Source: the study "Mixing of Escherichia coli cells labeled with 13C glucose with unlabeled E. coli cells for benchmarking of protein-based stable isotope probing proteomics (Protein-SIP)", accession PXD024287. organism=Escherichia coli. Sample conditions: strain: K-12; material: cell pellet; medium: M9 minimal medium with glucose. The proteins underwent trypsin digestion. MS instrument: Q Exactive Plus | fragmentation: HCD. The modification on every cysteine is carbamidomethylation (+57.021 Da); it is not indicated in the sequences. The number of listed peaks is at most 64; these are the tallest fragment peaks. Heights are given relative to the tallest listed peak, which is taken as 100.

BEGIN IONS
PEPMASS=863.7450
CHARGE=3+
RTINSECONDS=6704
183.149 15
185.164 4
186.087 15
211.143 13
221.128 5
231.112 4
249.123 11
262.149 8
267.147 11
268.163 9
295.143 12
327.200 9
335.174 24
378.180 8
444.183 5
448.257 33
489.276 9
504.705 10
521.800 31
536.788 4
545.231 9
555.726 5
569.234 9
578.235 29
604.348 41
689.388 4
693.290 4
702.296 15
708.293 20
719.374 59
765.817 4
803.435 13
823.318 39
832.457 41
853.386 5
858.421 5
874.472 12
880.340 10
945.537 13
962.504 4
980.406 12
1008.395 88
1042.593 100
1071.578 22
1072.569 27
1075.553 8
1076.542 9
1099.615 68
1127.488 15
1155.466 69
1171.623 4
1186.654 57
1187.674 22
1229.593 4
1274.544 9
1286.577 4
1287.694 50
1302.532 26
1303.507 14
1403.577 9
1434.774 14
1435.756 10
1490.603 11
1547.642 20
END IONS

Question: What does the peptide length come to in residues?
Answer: The peptide is 24 residues long.

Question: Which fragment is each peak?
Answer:
* 335.174 = y3 +GMK
* 448.257 = y4 +L
* 604.348 = y6 +GV
* 719.374 = y7 +D
* 832.457 = y8 +I
* 945.537 = y9 +L
* 1042.593 = y10 +P
* 521.800 = y10++
* 1099.615 = y11 +G
* 1186.654 = y12 +S
* 1287.694 = y13 +T
* 1434.774 = y14 +F
* 444.183 = b4
* 545.231 = b5 +T
* 708.293 = b6 +Y
* 823.318 = b7 +N(deam)
* 880.340 = b8 +G
* 1008.395 = b9 +Q
* 504.705 = b9++
* 1155.466 = b10 +F
* 578.235 = b10++
* 1302.532 = b11 +F
* 1403.577 = b12 +T
* 702.296 = b12++
* 1490.603 = b13 +S
* 1547.642 = b14 +G
* 569.234 = b10-H2O++
* 693.290 = b12-H2O++
* 765.817 = b14-NH3++
* 980.406 = a9
* 1274.544 = a11
* 183.149 = internal PL-CO
* 186.087 = internal GQ
* 211.143 = internal PL
* 221.128 = internal FT-CO
* 231.112 = internal FT-H2O
* 249.123 = internal FT
* 267.147 = internal FF-CO
* 268.163 = internal GPL
* 295.143 = internal FF
* 327.200 = internal GVLG

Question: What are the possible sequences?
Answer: DRGDTYN(deam)GQFFTSGPLIDGVLGMK
How sure: 0.99

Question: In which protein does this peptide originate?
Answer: Colicin I receptor (cirA, P17315), residues 179 to 202.

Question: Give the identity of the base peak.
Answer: m/z 1042.593, ion y10, the last 10 residues (PLIDGVLGMK), charge 1+.

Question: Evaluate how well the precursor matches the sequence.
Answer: The error is -3.3 ppm, given a calculated m/z of 863.7478.

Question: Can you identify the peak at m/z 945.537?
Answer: That's y9 at m/z 945.537, in other words the last 9 residues (LIDGVLGMK), charge 1+.